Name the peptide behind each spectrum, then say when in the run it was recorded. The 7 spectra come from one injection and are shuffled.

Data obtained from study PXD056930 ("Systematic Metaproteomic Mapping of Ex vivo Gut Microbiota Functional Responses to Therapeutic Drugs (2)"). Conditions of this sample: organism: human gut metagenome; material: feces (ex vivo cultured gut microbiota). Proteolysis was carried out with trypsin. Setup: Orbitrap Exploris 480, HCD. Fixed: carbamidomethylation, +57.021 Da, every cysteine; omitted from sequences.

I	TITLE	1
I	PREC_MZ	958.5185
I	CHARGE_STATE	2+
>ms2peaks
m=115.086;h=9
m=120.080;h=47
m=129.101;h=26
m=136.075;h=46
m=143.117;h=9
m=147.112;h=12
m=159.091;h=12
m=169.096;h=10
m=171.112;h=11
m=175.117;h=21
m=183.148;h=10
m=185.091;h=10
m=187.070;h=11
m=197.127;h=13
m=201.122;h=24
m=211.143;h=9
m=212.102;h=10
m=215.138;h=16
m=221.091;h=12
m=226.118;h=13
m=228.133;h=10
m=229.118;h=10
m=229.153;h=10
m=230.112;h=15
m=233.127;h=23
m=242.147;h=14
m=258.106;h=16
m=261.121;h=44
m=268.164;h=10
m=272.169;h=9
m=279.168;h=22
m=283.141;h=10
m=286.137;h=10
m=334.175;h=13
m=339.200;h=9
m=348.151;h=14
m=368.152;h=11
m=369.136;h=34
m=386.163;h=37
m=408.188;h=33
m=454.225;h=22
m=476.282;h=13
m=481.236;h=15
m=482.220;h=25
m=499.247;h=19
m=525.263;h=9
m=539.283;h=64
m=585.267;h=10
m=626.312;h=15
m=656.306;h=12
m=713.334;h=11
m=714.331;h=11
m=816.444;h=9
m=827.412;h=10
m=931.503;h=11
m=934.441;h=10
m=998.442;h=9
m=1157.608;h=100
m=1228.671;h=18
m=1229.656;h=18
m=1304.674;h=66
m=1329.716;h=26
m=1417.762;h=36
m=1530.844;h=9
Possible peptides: {"QEQIIFPEINIDSITR": "90%"}
Peak annotations: 120.08 is immonium F | 175.12 is y1 | 230.11 is a2 | 258.11 is b2 | 368.15 is b3-H2O | 369.14 is b3-NH3 | 386.16 is b3 | 454.23 is internal PEIN | 476.28 is y4 | 481.24 is b4-H2O | 482.22 is b4-NH3 | 499.25 is b4 | 931.50 is y8 | 1157.61 is y10 | 1304.67 is y11 | 1417.76 is y12 | 1530.84 is y13
RT: 53.2 min

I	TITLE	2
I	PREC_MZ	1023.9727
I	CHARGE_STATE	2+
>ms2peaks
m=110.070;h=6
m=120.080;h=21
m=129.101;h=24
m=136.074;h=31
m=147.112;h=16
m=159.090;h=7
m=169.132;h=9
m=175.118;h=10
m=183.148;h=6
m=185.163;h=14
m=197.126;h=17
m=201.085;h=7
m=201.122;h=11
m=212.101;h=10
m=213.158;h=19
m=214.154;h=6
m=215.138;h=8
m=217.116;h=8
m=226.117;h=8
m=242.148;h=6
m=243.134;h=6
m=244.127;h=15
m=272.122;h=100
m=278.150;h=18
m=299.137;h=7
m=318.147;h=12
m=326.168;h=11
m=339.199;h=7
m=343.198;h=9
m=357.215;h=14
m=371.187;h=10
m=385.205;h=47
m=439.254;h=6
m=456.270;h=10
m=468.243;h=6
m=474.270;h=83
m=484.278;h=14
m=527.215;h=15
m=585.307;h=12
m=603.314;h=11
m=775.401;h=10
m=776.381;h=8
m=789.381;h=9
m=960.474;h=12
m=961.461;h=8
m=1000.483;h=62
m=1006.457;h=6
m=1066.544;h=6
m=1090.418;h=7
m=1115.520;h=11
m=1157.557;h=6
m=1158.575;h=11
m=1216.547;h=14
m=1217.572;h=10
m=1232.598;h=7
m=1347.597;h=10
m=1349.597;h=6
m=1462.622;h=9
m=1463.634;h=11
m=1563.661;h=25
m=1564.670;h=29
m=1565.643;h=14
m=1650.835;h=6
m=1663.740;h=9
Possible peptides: {"GDVLVTDMTDPNWEPVMK": "99%"}
Peak annotations: 129.10 is y1-H2O | 147.11 is y1 | 159.09 is immonium W | 169.13 is internal PV-CO | 185.16 is internal VL-CO | 197.13 is internal PV | 201.12 is internal VT | 212.10 is internal PN | 213.16 is internal VL | 244.13 is a3 | 272.12 is b3 | 278.15 is y2 | 326.17 is internal EPV | 385.21 is b4 | 474.27 is y4 | 484.28 is b5 | 585.31 is y5-H2O | 603.31 is y5 | 789.38 is y6 | 1000.48 is y8 | 1115.52 is y9 | 1216.55 is y10 | 1347.60 is y11 | 1462.62 is y12 | 1463.63 is y12 13C | 1563.66 is y13 | 1564.67 is y13 13C
RT: 47.1 min

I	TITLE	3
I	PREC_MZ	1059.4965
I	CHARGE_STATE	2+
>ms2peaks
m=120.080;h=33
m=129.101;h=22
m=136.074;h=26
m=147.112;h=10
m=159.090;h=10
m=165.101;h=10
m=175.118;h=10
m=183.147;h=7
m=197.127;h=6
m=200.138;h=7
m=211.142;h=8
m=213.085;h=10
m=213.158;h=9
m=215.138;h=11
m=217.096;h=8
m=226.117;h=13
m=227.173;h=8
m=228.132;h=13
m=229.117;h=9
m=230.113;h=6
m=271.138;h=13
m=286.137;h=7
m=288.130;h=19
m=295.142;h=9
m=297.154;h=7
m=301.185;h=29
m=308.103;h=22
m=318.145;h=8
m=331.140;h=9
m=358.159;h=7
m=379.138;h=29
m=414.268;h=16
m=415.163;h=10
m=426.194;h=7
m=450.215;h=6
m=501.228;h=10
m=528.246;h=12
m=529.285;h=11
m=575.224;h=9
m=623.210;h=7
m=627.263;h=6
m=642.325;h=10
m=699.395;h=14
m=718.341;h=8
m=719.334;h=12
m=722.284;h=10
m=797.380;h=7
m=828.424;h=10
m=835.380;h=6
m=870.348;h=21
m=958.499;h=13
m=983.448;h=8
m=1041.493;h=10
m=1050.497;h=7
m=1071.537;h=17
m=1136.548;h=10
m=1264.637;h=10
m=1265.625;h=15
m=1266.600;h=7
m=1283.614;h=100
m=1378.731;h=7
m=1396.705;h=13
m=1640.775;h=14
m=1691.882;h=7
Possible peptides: {"FCAVDEIPDGWEGLDIGPK": "99%"}
Peak annotations: 120.08 is immonium F | 129.10 is y1-H2O | 147.11 is y1 | 159.09 is immonium W | 183.15 is internal IP-CO | 211.14 is internal IP | 213.09 is internal PD | 229.12 is internal LD | 286.14 is internal AVD | 301.19 is y3 | 308.10 is b2 | 331.14 is internal CAV | 358.16 is internal DEI | 379.14 is b3 | 414.27 is y4 | 529.29 is y5 | 575.22 is b5-H2O | 642.33 is y12++ | 699.40 is y7 | 722.28 is b6 | 828.42 is y8 | 835.38 is b7 | 1050.50 is precursor-H2O++ | 1071.54 is y10 | 1265.63 is y12-H2O | 1266.60 is y12-NH3 | 1283.61 is y12 | 1396.71 is y13 | 1640.78 is y15
RT: 52.0 min

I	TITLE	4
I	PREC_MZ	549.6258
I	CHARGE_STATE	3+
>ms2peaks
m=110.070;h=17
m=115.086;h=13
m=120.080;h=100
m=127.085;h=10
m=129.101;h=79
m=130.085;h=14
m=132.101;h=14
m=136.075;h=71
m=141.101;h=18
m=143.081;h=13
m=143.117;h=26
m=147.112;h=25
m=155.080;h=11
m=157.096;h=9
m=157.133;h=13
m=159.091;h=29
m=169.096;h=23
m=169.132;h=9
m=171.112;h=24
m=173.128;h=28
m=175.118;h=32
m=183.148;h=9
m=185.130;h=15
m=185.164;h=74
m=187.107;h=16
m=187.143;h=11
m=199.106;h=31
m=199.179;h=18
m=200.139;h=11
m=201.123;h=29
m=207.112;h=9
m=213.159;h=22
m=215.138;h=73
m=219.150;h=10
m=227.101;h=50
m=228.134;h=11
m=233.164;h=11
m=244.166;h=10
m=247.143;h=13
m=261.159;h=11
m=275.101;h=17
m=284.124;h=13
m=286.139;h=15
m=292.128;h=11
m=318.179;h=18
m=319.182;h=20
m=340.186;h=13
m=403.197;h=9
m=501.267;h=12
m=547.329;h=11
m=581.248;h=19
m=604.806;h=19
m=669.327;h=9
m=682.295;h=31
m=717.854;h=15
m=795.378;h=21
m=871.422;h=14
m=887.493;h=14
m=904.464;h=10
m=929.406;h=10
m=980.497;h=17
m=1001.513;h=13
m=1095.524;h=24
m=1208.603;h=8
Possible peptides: {"VIPELN(deam)GKLTGMSMR": "99%"}
Peak annotations: 175.12 is y1 | 185.16 is a2 | 213.16 is b2 | 286.14 is internal LN(deam)G | 340.19 is internal IPE | 403.20 is internal LTGM | 581.25 is y5 | 604.81 is y11++ | 669.33 is y12++ | 682.30 is y6 | 717.85 is y13++ | 795.38 is y7 | 980.50 is y9 | 1095.52 is y10 | 1208.60 is y11
RT: 37.0 min

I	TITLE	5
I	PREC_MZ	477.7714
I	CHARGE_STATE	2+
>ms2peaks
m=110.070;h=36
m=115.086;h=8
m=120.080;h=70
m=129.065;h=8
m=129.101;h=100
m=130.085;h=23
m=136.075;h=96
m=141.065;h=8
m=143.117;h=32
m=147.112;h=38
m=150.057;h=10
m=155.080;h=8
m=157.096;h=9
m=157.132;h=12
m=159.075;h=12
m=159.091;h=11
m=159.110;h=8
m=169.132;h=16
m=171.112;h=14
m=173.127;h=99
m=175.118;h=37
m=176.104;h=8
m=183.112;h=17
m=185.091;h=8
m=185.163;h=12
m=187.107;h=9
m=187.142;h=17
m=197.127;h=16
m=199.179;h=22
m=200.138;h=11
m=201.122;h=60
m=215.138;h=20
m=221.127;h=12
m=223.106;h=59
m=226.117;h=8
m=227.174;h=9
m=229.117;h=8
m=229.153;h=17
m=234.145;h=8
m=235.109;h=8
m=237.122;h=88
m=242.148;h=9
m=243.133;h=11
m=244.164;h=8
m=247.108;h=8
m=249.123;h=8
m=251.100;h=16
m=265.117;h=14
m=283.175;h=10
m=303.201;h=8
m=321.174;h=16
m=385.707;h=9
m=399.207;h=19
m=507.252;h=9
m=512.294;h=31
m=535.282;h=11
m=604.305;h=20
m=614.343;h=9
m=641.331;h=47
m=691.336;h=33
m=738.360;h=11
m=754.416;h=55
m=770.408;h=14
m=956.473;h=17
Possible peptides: {"SLLEISHR": "99%"}
Peak annotations: 110.07 is immonium H | 173.13 is a2 | 175.12 is y1 | 183.11 is b2-H2O | 201.12 is b2 | 399.21 is y3 | 512.29 is y4 | 641.33 is y5 | 754.42 is y6
RT: 22.8 min

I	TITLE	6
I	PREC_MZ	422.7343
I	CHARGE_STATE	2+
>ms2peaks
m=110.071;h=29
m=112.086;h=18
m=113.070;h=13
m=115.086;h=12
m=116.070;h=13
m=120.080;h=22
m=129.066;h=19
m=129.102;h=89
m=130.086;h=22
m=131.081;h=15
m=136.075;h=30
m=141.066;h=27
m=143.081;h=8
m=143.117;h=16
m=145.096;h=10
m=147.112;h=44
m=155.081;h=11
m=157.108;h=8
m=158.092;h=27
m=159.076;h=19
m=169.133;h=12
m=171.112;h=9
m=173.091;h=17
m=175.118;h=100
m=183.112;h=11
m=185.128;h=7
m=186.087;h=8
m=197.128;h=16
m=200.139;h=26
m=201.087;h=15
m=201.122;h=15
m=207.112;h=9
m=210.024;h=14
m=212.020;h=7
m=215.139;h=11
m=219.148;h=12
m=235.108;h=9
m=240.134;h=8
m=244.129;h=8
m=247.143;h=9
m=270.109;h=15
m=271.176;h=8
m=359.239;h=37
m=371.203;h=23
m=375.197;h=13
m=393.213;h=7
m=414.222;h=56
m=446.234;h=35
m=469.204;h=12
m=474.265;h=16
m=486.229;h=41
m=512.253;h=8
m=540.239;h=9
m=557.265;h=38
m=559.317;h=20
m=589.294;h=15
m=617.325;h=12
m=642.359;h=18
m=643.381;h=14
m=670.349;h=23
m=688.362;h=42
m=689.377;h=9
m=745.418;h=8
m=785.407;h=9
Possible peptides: {"RVDDALR": "99%"}
Peak annotations: 112.09 is immonium R-NH3 | 157.11 is y1-H2O | 158.09 is y1-NH3 | 175.12 is y1 | 235.11 is b4-NH3++ | 271.18 is y2-NH3 | 359.24 is y3 | 371.20 is b3 | 414.22 is precursor-NH3++ | 469.20 is b4-NH3 | 474.27 is y4 | 486.23 is b4 | 540.24 is b5-NH3 | 557.27 is b5 | 589.29 is y5 | 642.36 is a6 | 670.35 is b6 | 688.36 is y6
RT: 9.9 min

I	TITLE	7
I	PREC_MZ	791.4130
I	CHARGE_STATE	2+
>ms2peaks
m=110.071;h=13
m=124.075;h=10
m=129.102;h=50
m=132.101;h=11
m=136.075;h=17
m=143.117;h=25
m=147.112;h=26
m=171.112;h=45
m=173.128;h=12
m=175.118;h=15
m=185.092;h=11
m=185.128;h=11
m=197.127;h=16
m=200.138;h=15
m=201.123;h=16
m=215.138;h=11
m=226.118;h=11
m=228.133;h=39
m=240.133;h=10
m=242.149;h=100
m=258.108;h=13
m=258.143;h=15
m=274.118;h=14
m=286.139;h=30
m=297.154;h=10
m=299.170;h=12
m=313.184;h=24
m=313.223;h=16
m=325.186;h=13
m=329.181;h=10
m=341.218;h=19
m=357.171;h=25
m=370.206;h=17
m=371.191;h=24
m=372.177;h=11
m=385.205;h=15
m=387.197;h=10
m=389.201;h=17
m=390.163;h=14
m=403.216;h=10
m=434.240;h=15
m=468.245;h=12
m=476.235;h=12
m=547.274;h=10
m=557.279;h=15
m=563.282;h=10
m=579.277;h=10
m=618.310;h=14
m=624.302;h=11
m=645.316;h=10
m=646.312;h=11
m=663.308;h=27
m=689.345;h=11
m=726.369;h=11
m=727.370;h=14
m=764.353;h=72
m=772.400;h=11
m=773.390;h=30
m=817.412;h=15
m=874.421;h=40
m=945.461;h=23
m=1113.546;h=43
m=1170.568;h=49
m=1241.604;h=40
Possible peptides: {"AVAVAGPAAGGAAAAAEEK": "99%"}
Peak annotations: 129.10 is y1-H2O | 143.12 is a2 | 147.11 is y1 | 171.11 is b2 | 226.12 is internal AGP | 228.13 is internal VAG | 240.13 is internal PAA | 242.15 is b3 | 258.14 is y2-H2O | 297.15 is internal AGPA | 299.17 is internal AVAG | 313.22 is a4 | 325.19 is internal VAGP | 341.22 is b4 | 476.24 is y4 | 547.27 is y5 | 557.28 is y13++ | 618.31 is y6 | 689.35 is y7 | 817.41 is y9 | 874.42 is y10 | 945.46 is y11 | 1113.55 is y13 | 1170.57 is y14 | 1241.60 is y15
RT: 21.6 min